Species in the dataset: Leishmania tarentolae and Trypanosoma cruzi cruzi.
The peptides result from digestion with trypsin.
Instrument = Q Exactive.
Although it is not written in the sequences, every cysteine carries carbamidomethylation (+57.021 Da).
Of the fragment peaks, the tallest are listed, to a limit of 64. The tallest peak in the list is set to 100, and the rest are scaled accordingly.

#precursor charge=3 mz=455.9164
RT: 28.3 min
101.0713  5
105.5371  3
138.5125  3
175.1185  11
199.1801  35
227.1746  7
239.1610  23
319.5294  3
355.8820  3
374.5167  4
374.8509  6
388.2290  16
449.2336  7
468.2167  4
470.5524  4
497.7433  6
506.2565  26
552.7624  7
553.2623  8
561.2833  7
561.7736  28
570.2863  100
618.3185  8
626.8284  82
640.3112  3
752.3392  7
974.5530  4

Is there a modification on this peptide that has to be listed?
No, there is none to report.

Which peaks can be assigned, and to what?
- y(1) +R, 175.1185
- y(3) +VN, 388.2290
- y(5) +HD, 640.3112
- y(7)++ +TR, 449.2336
- y(8)++ +N, 506.2565
- y(9)++ +Q, 570.2863
- y(10)++ +L, 626.8284
- b(2) +LL, 227.1746
- y(8)-NH3++, 497.7433
- y(9)-H2O++, 561.2833
- y(9)-NH3++, 561.7736
- y(10)-NH3++, 618.3185
- a(2), 199.1801
- imm(Q), 101.0713

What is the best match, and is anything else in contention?
  LLQNTRHDVNR, probability 0.99

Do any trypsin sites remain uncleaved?
1; cleavage was missed after R6.

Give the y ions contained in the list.
y1, y3, y5, y7, y8, y9 and y10.

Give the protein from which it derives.
Uncharacterized protein (C3747_117g78, A0A2V2WCA7, Trypanosoma cruzi), residues 351 to 361 (not unique: other genes encoding it, 3).

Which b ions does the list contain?
b2.